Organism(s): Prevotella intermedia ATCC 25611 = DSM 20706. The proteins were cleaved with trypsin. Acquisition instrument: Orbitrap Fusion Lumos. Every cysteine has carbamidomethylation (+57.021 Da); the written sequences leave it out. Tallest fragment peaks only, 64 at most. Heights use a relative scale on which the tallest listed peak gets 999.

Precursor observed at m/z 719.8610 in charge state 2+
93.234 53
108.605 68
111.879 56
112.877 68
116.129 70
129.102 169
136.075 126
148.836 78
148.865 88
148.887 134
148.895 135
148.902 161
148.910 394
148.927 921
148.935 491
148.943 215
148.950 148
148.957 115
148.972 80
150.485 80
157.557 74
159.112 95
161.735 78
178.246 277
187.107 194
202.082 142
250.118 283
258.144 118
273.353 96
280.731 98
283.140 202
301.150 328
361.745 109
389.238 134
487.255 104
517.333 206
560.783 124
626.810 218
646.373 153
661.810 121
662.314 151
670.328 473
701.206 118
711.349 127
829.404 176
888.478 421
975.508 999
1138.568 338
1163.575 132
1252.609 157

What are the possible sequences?
VSNYSGNAEKIEK, 0.99

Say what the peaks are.
389.238 [y3] | 517.333 [y4] | 646.373 [y5] | 888.478 [y8] | 975.508 [y9] | 1138.568 [y10] | 1252.609 [y11] | 626.810 [y11^2] | 670.328 [y12^2] | 187.107 [b2] | 301.150 [b3] | 1163.575 [b11] | 129.102 [y1-H2O] | 258.144 [y2-H2O] | 560.783 [y10-H2O^2] | 661.810 [y12-NH3^2] | 283.140 [b3-H2O] | 159.112 [a2] | 711.349 [precursor-NH3^2] | 202.082 [internal SN] | 136.075 [Y immonium] | 662.314 [y12-NH3^2 isotope]

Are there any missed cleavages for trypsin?
Cleavage did not occur after K10; the total is 1.